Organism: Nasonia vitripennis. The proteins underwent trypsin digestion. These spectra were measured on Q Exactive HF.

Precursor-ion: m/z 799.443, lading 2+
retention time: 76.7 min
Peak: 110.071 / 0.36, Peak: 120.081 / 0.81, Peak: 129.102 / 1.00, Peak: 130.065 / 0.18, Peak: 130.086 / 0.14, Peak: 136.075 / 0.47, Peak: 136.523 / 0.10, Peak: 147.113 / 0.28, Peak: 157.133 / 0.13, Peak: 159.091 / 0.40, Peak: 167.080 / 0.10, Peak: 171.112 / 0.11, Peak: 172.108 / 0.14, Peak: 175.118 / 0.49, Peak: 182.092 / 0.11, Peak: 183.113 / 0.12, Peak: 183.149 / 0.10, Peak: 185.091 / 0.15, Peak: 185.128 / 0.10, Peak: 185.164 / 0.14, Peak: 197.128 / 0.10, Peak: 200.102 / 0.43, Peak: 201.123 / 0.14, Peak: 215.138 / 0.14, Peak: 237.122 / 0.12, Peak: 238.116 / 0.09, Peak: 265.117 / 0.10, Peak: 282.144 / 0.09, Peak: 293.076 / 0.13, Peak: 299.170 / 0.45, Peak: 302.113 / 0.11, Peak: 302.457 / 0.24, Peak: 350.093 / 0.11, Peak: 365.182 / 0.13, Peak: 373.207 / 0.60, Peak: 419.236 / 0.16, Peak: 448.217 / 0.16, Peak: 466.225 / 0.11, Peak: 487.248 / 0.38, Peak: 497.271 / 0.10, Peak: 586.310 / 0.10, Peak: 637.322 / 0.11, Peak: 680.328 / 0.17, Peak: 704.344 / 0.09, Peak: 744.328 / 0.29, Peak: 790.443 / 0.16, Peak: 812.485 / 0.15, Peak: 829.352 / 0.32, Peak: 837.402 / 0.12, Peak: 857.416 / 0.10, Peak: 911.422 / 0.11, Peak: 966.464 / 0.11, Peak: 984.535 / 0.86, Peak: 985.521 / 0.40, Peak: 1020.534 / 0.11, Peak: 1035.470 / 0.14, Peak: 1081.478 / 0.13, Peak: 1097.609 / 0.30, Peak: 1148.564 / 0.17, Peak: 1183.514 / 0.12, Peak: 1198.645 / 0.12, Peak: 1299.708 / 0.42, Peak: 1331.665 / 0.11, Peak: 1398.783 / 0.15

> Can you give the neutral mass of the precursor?
Neutral mass = 2 × (m/z − 1.00728) = 1596.871 Da.

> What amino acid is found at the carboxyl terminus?
It is lysine (K).

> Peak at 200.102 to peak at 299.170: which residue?
Difference 99.068, in line with valine (V) (residue mass 99.068).

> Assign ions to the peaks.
[(147.113, "y1"), (373.207, "y3"), (487.248, "y4"), (586.310, "y5"), (812.485, "y7"), (984.535, "y9"), (1097.609, "y10"), (1198.645, "y11"), (1299.708, "y12"), (1398.783, "y13"), (200.102, "b2"), (299.170, "b3"), (129.102, "y1-H2O"), (130.086, "y1-NH3"), (182.092, "b2-H2O"), (282.144, "b3-NH3"), (172.108, "a2"), (790.443, "parent-H2O++")]

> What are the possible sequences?
QAVTTLGDLLVNPEK 99%

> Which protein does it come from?
Uncharacterized protein (100120353, A0A7M7G511), residues 90 to 104.

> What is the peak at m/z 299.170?
m/z 299.170: b3, the first 3 residues (QAV), charge 1+.